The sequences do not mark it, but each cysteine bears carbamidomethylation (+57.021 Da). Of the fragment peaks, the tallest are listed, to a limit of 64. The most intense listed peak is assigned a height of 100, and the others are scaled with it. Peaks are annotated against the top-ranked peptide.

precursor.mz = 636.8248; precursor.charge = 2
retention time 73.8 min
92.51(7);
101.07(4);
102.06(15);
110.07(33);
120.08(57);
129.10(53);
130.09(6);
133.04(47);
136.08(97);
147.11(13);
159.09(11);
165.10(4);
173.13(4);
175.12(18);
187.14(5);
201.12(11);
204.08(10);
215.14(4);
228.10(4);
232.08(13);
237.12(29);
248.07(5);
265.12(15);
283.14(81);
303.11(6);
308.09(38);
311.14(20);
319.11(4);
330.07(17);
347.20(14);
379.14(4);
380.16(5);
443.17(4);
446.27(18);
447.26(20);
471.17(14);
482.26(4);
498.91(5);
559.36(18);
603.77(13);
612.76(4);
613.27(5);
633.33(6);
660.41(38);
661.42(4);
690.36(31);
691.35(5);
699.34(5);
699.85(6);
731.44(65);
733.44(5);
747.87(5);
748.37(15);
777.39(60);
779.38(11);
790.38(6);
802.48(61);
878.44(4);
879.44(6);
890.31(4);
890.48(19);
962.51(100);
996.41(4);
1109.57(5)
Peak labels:
- 120.08: immonium F
- 133.04: immonium C(cam)
- 136.08: immonium Y
- 173.13: int(VT-CO)
- 175.12: y1
- 187.14: int(TL-CO)
- 201.12: int(VT)
- 204.08: int(CA-CO)
- 215.14: int(TL)
- 232.08: int(CA)
- 283.14: a2
- 303.11: int(CAA)
- 311.14: b2
- 347.20: y3
- 379.14: int(FCA)
- 443.17: a3
- 446.27: y4
- 471.17: b3
- 559.36: y5
- 660.41: y6
- 731.44: y7
- 802.48: y8
- 962.51: y9
- 1109.57: y10
Possible peptides:
* YFCAATLVTAR	99%
Theoretical neutral mass: 1271.6332 Da | Precursor mass error: +1.4 ppm | Intensity explained: 58% | Backbone bonds with an ion: 9 of 10 | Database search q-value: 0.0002 | Residues the ladder does not order: T9-A10

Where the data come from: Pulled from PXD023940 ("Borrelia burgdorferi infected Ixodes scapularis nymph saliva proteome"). Saliva collected into 2% pilocarpine-PBS; about 2 µg protein digested in-solution with trypsin in 2 M urea, reduced with TCEP, alkylated with iodoacetamide; nanoflow LC-MS/MS on a Q Exactive; spectral counting (NSAF). Conditions of this sample: organism: Ixodes scapularis; material: saliva. Protein cleavage by trypsin. Spectra from Q Exactive.